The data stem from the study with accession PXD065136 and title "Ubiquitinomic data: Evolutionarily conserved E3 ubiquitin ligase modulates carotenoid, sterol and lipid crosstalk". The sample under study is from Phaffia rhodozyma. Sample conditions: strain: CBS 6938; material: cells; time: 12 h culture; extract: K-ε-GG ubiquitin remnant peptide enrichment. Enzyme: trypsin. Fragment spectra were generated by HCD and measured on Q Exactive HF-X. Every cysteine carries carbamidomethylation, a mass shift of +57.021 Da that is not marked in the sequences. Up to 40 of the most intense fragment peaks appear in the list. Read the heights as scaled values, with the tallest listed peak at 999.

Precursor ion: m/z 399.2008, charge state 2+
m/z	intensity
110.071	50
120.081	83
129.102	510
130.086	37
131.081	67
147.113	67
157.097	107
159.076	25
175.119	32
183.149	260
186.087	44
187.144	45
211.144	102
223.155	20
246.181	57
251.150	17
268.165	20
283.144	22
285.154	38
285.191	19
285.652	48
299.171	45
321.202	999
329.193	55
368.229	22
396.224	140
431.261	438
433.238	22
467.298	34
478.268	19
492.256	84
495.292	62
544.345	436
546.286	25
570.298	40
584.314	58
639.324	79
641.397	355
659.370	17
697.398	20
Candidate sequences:
  SAFYGPR: 0.90
PTMs: none
Chemical formula: C37H52N10O10
Calculated mass: 796.3868 Da
Share of listed intensity explained: 9%
Bond coverage: 4 of 6
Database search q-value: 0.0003
Order not shown by the fragments: S1-A2, G5-P6
Labelled peaks:
110.071	50	none
120.081	83	imm(F)
129.102	510	none
130.086	37	none
131.081	67	a2
147.113	67	none
157.097	107	none
159.076	25	b2
175.119	32	y1
183.149	260	none
186.087	44	none
187.144	45	none
211.144	102	none
223.155	20	none
246.181	57	none
251.150	17	none
268.165	20	none
283.144	22	none
285.154	38	none
285.191	19	none
285.652	48	none
299.171	45	none
321.202	999	none
329.193	55	y3
368.229	22	none
396.224	140	none
431.261	438	none
433.238	22	none
467.298	34	none
478.268	19	none
492.256	84	y4
495.292	62	none
544.345	436	none
546.286	25	none
570.298	40	none
584.314	58	none
639.324	79	y5
641.397	355	none
659.370	17	none
697.398	20	none